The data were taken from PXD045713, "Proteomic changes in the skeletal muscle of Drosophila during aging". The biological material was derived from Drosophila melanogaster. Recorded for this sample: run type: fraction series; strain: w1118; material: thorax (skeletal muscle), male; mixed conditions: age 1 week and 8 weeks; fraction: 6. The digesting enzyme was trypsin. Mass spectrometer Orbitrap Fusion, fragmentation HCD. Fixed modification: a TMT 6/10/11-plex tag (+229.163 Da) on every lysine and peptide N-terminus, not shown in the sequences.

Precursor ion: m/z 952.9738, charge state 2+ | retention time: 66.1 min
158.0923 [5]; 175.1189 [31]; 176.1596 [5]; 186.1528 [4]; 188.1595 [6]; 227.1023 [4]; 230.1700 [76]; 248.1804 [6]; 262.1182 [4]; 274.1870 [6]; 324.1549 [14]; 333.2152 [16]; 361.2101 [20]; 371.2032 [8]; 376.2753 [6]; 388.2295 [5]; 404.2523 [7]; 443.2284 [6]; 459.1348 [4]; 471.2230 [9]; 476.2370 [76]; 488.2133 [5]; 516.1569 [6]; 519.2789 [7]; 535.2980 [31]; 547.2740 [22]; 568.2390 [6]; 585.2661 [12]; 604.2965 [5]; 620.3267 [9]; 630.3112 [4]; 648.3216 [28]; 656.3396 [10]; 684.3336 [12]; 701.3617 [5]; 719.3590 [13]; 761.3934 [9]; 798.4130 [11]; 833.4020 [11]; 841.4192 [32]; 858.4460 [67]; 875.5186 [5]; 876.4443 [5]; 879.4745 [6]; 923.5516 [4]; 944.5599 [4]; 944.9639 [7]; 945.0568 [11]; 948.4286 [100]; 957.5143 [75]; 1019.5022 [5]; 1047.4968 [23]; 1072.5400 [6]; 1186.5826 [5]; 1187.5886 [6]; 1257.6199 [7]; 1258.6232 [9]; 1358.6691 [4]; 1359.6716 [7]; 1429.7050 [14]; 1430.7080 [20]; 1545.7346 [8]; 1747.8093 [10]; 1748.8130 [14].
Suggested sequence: MDATANDVPPEFNVR (high)
Modifications: only the fixed ones
Molecular formula: C79[13C]4H130N21[15N]O27S
Precursor mass error: +1.5 ppm
Matched intensity: 84%
Residues whose order the peaks leave open: P10-E11
Interpreted peaks: y1-NH3 = 158.0923; y1 = 175.1189; PE internal = 227.1023; whole tag = 230.1700; FN internal = 262.1182; y2 = 274.1870; PPE internal = 324.1549; a1 = 333.2152; b1 = 361.2101; y3-NH3 = 371.2032; y3 = 388.2295; PPEF internal = 471.2230; b2 = 476.2370; PEFN internal = 488.2133; a3 = 519.2789; y4 = 535.2980; b3 = 547.2740; PPEFN internal = 585.2661; a4 = 620.3267; b4-H2O = 630.3112; b4 = 648.3216; PPEFNV internal = 684.3336; b5 = 719.3590; y6 = 761.3934; b6 = 833.4020; y7-NH3 = 841.4192; y7 = 858.4460; b7 = 948.4286; y8 = 957.5143; a8 = 1019.5022; b8 = 1047.4968; y9 = 1072.5400; y10 = 1186.5826; y10 M+1 = 1187.5886; y11 = 1257.6199; y11 M+1 = 1258.6232; y12 = 1358.6691; y12 M+1 = 1359.6716; y13 = 1429.7050; y13 M+1 = 1430.7080